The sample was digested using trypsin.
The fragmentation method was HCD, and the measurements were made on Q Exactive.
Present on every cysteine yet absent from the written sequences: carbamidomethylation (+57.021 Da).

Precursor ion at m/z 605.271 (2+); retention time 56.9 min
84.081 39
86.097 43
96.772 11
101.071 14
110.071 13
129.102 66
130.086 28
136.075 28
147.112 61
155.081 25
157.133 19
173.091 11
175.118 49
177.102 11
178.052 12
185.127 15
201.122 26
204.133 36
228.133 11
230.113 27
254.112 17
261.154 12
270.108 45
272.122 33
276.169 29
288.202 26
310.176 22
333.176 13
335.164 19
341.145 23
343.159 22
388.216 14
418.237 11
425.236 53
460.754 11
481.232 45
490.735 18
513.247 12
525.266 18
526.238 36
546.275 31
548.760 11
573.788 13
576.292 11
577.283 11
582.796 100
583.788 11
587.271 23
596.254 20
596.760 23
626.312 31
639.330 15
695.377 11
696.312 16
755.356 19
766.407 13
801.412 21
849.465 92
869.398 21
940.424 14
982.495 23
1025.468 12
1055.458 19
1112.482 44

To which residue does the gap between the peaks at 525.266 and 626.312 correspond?
A residue mass of 101.048, that of threonine (T), matches the observed gap of 101.046.

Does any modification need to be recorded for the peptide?
None to report.

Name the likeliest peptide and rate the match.
PGDANETSGAYK [99%]

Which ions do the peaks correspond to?
147.112 [y_1]; 310.176 [y_2]; 525.266 [y_5]; 626.312 [y_6]; 755.356 [y_7]; 869.398 [y_8]; 1055.458 [y_10]; 1112.482 [y_11]; 155.081 [b_2]; 270.108 [b_3]; 341.145 [b_4]; 129.102 [y_1-H2O]; 130.086 [y_1-NH3]; 596.760 [precursor-NH3(2+)]; 84.081 [imm(K-NH3)]; 136.075 [imm(Y)]

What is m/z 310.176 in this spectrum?
The peak at m/z 310.176 comes from y_2, that is, the last 2 residues (YK), charge 1+.

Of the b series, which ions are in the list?
b2, b3 and b4.

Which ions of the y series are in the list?
y1, y2, y5, y6, y7, y8, y10 and y11.